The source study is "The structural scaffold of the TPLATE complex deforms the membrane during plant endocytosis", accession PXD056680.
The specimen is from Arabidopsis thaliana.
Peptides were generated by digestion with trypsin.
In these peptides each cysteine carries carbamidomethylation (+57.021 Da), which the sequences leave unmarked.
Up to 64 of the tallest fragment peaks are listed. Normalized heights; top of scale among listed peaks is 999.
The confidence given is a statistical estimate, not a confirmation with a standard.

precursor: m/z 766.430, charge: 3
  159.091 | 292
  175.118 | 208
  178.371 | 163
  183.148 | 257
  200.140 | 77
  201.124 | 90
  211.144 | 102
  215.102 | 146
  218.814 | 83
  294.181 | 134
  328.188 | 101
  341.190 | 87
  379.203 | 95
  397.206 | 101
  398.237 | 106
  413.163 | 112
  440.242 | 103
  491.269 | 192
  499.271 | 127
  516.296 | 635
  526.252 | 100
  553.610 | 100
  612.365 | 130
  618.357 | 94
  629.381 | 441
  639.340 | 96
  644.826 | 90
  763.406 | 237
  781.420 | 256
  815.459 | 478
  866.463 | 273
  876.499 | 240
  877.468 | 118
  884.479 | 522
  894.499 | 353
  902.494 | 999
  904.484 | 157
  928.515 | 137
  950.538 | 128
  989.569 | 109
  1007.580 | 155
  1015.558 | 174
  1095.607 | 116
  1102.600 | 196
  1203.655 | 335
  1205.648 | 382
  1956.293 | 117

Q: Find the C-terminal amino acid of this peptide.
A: It is arginine (R).

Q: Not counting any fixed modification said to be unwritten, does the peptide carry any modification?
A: None.

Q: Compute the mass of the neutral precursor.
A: 2296.268 Da. Working: subtract the proton mass 1.00728 from the m/z, then multiply by 3.

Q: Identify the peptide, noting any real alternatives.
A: {"IGITQVGSQPITSISWLPMLR": 0.99}

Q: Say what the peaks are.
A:
175.118: y1
516.296: y4
629.381: y5
815.459: y6
902.494: y7
1015.558: y8
1102.600: y9
1203.655: y10
612.365: b6
884.479: b9
499.271: y4-17
866.463: b9-18
183.148: internal PI-28
201.124: internal SI
211.144: internal PI
159.091: Imm-W

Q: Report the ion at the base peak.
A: m/z 902.494 corresponds to y7, i.e. the last 7 residues (SWLPMLR), charge 1+.

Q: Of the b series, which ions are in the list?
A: b6 and b9.